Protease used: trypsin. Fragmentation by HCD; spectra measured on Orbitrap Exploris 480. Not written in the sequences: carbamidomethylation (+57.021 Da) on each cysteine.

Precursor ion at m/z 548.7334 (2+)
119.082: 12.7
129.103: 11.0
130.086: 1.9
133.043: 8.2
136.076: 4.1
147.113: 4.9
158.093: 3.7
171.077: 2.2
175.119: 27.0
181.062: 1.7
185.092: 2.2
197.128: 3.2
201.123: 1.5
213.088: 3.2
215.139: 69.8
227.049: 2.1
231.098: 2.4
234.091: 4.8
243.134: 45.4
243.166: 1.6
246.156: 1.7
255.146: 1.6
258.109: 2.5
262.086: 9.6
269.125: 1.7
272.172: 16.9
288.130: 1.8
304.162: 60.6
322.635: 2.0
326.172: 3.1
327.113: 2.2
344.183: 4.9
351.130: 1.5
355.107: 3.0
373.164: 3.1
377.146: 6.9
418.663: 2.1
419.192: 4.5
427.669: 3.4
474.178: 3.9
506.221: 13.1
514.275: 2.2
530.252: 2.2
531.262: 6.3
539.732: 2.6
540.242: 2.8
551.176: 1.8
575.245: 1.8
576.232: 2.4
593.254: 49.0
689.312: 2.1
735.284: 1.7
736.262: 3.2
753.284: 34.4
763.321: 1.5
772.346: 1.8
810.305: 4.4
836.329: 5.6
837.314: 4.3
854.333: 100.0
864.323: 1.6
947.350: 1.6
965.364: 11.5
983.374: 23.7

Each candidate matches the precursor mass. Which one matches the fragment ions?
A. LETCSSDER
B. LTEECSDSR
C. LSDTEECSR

A - LETCSSDER. For the b and y ions, the match counts are 12 for A, 6 for B and 3 for C.

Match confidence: 99%
Assignments: 854.333 y(7); 215.139 a(2); 304.162 y(2); 593.254 y(5); 243.134 b(2); 753.284 y(6); 175.119 y(1); 983.374 y(8); 506.221 y(4); 965.364 y(8)-H2O; 262.086 internal TC; 133.043 imm. C(cam); 377.146 y(6)++; 836.329 y(7)-H2O; 344.183 b(3); 234.091 internal TC-CO; 419.192 y(3); 837.314 y(7)-NH3; 158.093 y(1)-NH3; 427.669 y(7)++; 736.262 y(6)-NH3; 213.088 internal ET-H2O; 326.172 b(3)-H2O; 539.732 precursor-H2O++; 576.232 y(5)-NH3; 231.098 internal ET; 418.663 y(7)-H2O++; 575.245 y(5)-H2O